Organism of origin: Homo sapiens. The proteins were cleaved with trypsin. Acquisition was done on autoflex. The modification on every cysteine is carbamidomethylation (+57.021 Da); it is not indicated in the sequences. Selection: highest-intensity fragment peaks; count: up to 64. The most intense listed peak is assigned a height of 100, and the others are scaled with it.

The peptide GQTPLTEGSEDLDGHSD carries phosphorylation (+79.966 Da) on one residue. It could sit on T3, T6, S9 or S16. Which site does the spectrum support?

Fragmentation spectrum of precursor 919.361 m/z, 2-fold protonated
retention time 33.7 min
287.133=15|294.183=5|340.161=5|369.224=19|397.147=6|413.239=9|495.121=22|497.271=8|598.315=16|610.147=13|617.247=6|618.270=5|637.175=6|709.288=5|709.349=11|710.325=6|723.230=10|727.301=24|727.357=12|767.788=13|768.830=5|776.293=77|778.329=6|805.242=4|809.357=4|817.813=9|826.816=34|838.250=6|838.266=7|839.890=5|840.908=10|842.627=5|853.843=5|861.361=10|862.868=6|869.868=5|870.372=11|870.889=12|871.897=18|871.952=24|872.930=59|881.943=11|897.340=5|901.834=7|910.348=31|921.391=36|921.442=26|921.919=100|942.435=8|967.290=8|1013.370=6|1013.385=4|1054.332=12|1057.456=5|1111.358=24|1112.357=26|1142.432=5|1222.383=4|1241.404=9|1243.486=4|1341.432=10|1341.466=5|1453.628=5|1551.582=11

Modified at S16: GQTPLTEGSEDLDGHS[+79.9663]D. Looking at y_4 at 495.121, y_5 at 610.147 and y_6 at 723.230, the match is with S16, not with S9. A fit to y_4 at 495.121, b_6 at 598.315 and y_10 at 1111.358 is obtained with S16 and not with T6. A modification at S16 accounts for y_4 at 495.121, y_14^2 at 776.293 and y_10 at 1111.358, whereas one at T3 does not.

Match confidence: 0.99
Peak identities:
m/z 287.13: b_3
m/z 397.15: y_4-H3PO4
m/z 413.24: internal TPLT
m/z 495.12: y_4
m/z 497.27: b_5
m/z 598.32: b_6
m/z 610.15: y_5
m/z 709.35: b_7-H2O
m/z 710.33: b_7-NH3
m/z 723.23: y_6
m/z 727.30: y_14-H3PO4^2
m/z 727.36: b_7
m/z 776.29: y_14^2
m/z 817.81: y_15-H2O^2
m/z 826.82: y_15^2
m/z 838.27: y_7
m/z 870.37: prec-H3PO4^2
m/z 910.35: prec-H2O^2
m/z 967.29: y_8
m/z 1013.39: y_10-H3PO4
m/z 1054.33: y_9
m/z 1111.36: y_10
m/z 1112.36: y_10+i
m/z 1142.43: y_11-H3PO4
m/z 1222.38: y_11-H2O
m/z 1341.43: y_12
m/z 1551.58: y_14